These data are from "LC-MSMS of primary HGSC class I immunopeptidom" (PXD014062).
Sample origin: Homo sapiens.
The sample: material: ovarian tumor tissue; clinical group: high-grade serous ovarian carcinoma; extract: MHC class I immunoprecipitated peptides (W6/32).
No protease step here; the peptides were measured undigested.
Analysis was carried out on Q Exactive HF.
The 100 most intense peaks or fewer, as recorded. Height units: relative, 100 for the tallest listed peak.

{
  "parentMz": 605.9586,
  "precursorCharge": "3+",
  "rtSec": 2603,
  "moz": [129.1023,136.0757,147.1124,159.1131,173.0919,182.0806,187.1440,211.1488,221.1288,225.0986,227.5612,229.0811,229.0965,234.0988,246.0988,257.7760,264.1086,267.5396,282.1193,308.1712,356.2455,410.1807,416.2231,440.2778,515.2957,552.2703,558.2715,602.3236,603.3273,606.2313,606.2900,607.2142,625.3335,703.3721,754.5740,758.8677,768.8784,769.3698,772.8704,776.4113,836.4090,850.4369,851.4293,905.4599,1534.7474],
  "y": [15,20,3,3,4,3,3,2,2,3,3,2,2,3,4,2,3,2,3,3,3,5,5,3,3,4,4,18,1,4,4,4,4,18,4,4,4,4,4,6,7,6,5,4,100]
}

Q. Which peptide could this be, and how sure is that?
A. GSHSMRYFFTSVSRPG
Match confidence: 0.99

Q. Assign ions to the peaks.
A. 1534.7474 (y13), 136.0757 (imm. Y), 602.3236 (y6), 703.3721 (y7), 836.4090 (y14^2+), 850.4369 (y8), 416.2231 (y4), 410.1807 (b7^2+), 758.8677 (y13-H2O^2+), 173.0919 (y2), 225.0986 (internal SH), 282.1193 (b3), 264.1086 (b3-H2O), 515.2957 (y5), 603.3273 (y6 isotope)